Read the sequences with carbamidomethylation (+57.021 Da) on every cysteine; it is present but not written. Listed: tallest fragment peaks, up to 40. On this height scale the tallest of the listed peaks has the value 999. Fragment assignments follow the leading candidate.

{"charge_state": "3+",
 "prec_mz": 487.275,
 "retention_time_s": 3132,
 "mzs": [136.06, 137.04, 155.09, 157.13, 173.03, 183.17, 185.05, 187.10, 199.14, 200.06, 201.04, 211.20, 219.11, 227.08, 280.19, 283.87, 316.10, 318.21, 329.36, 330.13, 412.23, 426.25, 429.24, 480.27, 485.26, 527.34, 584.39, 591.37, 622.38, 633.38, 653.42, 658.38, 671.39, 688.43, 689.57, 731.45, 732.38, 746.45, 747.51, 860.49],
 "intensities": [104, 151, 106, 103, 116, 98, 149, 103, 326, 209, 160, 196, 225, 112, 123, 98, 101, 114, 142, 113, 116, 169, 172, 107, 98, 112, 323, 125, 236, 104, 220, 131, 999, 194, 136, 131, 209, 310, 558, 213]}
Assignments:
185.05 → y1 +R(+10)
426.25 → y4 +GAL
527.34 → y5 +T
584.39 → y6 +G
671.39 → y7 +S
280.19 → y2-H2O
429.24 → b4-H2O
658.38 → b6-H2O
219.11 → a2
Best match: FVTVQTISGTGALR(+10) (confidence 90%)
Modifications: a heavy SILAC label on R14
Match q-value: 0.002
Residues whose order the peaks leave open: F1-I7, G11-L13

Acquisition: The analysed material came from Homo sapiens. SILAC-labelled HEK293 Flp-In T-REx cells, siRNA knockdown for 72 h, equal lysate amounts mixed, urea lysis, reduction/alkylation, tryptic in-solution digestion; Vanquish Neo UHPLC coupled to Orbitrap Ascend Tribrid. Sample details: strain: HEK293 Flp-In T-REx; material: whole cell lysate; medium: SILAC DMEM high glucose with 10% dialyzed FBS; time: 72 h after siRNA transfection; silac mix: TRABD siRNA versus non-targeting siRNA. Digestion protease: trypsin. Mass spectrometer: Orbitrap Ascend. Fragmentation method: HCD. MS2 resolution: low (0.5 m/z tolerance).